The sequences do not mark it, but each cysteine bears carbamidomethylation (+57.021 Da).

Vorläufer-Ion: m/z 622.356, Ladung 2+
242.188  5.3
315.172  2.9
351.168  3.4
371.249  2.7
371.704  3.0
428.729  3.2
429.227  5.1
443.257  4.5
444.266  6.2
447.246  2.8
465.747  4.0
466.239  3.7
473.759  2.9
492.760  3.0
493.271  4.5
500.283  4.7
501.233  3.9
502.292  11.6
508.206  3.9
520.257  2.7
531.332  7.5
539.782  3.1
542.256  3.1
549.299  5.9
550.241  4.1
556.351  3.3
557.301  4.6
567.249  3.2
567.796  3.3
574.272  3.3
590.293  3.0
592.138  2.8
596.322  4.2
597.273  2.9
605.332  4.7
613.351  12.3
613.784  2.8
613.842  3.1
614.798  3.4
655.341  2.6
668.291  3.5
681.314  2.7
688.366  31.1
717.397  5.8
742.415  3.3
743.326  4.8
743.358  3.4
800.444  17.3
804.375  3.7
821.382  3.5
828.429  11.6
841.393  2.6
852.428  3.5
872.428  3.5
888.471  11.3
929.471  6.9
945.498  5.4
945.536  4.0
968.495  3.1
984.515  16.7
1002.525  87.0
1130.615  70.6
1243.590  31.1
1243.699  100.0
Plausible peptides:
1) LKGGSLGENQIK | near certain
Elemental formula: C53H94N16O18
Calculated mass: 1242.6932 Da
Cleavages seen: 10 of 11
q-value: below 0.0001
Protein's organism: Mus musculus
Measured neutral mass: 1242.697 Da
Order not shown by the fragments: G7-E8
Assignments: 242.188 is b2; 371.704 is b8++; 428.729 is b9++; 443.257 is b5; 492.760 is b10++; 502.292 is y4; 549.299 is b11++; 556.351 is b6; 557.301 is y11-NH3++; 613.351 is precursor-H2O++; 613.842 is precursor-NH3++; 688.366 is y6; 742.415 is b8; 888.471 is y8; 945.498 is y9; 984.515 is b10; 1002.525 is y10; 1130.615 is y11; 1243.699 is precursor

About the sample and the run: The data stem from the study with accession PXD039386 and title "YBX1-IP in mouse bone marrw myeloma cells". The sample material stems from Mus musculus. Conditions of this sample: material: bone marrow myeloma cells; treatment: immunoprecipitation with anti-YBX1 antibody; extract: YBX1 immunoprecipitate, in-gel trypsin digest. The digest was prepared with trypsin. The peptide ions were fragmented by CID; the mass spectrometer was Q Exactive HF.